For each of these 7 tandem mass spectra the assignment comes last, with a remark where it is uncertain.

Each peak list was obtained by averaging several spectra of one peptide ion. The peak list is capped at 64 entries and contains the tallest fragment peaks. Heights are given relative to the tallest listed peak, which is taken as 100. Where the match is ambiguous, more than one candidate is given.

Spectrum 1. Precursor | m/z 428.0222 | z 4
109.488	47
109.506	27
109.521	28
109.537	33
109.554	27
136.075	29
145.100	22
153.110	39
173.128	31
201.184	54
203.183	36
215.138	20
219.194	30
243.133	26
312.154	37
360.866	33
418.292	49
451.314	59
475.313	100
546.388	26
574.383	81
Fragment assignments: 418.292 (b1), 451.314 (y1), 475.313 (b2), 546.388 (a3), 574.383 (b3)
Plausible peptides:
* [iTRAQ8plex]-IGVIESLLEK[iTRAQ8plex] - 90%

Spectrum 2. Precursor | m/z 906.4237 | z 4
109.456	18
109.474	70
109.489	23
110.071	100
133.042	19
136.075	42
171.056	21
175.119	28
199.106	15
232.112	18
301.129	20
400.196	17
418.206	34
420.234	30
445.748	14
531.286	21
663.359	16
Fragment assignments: 110.071 (Imm-H), 133.042 (Imm-C(cam)), 136.075 (Imm-Y), 175.119 (y1), 199.106 (TP internal), 301.129 (HY internal), 400.196 (y4-H2O), 418.206 (y4), 420.234 (b1), 531.286 (y5), 663.359 (b4)
Plausible peptides:
* [iTRAQ8plex]-DATAAGVYVHYYEDEATPTGTC[Carbamidomethyl]GVC[Carbamidomethyl]VLGGER - 60%
* another sequence or form - 40%

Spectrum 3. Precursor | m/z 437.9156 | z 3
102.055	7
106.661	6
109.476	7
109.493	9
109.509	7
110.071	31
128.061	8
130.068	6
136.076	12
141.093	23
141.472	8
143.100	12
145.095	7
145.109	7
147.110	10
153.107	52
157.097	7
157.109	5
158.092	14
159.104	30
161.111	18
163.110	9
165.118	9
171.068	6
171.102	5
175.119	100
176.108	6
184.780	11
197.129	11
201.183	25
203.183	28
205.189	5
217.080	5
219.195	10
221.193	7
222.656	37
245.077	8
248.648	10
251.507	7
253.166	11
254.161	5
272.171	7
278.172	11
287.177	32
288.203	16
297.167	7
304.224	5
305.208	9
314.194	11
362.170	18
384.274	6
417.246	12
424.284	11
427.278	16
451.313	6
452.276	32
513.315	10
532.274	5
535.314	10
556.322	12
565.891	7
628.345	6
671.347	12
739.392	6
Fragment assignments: 102.055 (Imm-E), 157.109 (y1-H2O), 158.092 (y1-NH3), 175.119 (y1), 222.656 (y3++), 278.172 (y4-H2O++), 287.177 (y4++), 305.208 (cleaved tag), 314.194 (y2-NH3), 424.284 (a1), 427.278 (y3-NH3), 452.276 (b1), 535.314 (b2-H2O), 556.322 (y4-NH3), 671.347 (y5-NH3), 739.392 (b4)
Plausible peptides:
* [iTRAQ8plex]-FTADELRR - 99%
Protein's organism: Arabidopsis thaliana

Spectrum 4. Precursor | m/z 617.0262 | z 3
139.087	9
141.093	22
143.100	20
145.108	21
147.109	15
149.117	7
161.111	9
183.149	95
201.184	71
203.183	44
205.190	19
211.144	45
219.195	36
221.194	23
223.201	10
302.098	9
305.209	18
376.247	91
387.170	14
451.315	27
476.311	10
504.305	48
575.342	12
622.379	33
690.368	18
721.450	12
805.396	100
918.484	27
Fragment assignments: 183.149 (LP-CO internal), 211.144 (LP internal), 302.098 (ADD internal), 305.209 (cleaved tag), 376.247 (b1), 451.315 (y1), 476.311 (a2), 504.305 (b2), 575.342 (b3), 622.379 (y3), 690.368 (b4), 721.450 (y4), 805.396 (b5), 918.484 (b6)
Plausible peptides:
* [iTRAQ8plex]-AQADDLPLVGNK[iTRAQ8plex] - 99%

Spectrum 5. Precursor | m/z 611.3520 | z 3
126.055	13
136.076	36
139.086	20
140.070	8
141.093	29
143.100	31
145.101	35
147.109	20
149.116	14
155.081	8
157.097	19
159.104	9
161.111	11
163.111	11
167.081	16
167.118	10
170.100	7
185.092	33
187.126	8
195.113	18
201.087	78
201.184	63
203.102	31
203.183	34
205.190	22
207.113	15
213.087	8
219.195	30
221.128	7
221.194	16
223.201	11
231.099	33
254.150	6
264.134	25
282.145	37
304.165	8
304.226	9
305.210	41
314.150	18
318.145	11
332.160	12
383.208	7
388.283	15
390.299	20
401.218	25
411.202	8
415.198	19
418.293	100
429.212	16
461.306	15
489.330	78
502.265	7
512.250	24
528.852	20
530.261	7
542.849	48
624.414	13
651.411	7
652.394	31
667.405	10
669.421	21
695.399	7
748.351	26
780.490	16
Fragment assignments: 136.076 (Imm-Y), 201.087 (y2-H2O), 264.134 (PPS-H2O internal), 282.145 (PPS internal), 305.210 (cleaved tag), 314.150 (PSF-H2O internal), 332.160 (PSF internal), 390.299 (a1), 418.293 (b1), 429.212 (PPSF internal), 489.330 (b2), 530.261 (PPSFT internal), 542.849 (b4++), 652.394 (b3), 667.405 (AYK[iTRAQ8plex] internal), 748.351 (y7)
Plausible peptides:
* [iTRAQ8plex]-IAYK[iTRAQ8plex]PPSFTEA - 90%

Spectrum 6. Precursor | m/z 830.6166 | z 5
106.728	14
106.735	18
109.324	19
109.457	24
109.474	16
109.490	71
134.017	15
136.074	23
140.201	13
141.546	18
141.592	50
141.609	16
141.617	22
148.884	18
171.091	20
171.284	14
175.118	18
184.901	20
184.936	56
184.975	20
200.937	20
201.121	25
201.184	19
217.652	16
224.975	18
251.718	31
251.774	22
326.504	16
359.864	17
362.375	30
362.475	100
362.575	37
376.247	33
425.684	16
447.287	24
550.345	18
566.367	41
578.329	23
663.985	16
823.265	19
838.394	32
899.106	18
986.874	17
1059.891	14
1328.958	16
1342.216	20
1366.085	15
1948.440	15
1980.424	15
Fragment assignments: 136.074 (Imm-Y), 175.118 (y1), 376.247 (b1), 447.287 (b2), 550.345 (a3), 578.329 (b3), 838.394 (b5)
Plausible peptides:
* [iTRAQ8plex]-AAMMELIVDLDDEVM[Oxidation]ENYLEGVEPDEATVK[iTRAQ8plex]R - 50%
* [iTRAQ8plex]-AAMM[Oxidation]ELIVDLDDEVMENYLEGVEPDEATVK[iTRAQ8plex]R - 10%
* another sequence or form - 40%

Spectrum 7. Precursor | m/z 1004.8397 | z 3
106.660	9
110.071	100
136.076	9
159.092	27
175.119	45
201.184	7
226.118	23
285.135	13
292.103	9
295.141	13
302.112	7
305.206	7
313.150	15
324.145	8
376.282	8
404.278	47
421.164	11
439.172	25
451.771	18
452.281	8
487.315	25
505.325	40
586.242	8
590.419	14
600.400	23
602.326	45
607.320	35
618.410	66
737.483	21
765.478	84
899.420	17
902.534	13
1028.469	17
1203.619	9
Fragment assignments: 110.071 (Imm-H), 136.076 (Imm-Y), 159.092 (Imm-W), 175.119 (y1), 226.118 (PQ internal), 285.135 (FH internal), 295.141 (PQS-H2O internal), 302.112 (WD internal), 305.206 (cleaved tag), 313.150 (PQS internal), 324.145 (HW internal), 376.282 (a1), 404.278 (b1), 439.172 (HWD internal), 451.771 (b5++), 452.281 (b5++ M+1), 487.315 (b2-H2O), 505.325 (b2), 586.242 (FHWD internal), 590.419 (a3), 600.400 (b3-H2O), 602.326 (b7++), 607.320 (y5), 618.410 (b3), 737.483 (a4), 765.478 (b4), 899.420 (y7), 902.534 (b5), 1028.469 (y8), 1203.619 (b7)
Plausible peptides:
* [iTRAQ8plex]-VTLFHWDLPQSLQDEYEGFLDR - 90%
Protein's organism: Arabidopsis thaliana

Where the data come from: The sample analysed here came from Arabidopsis thaliana. Fragment ions were generated by HCD.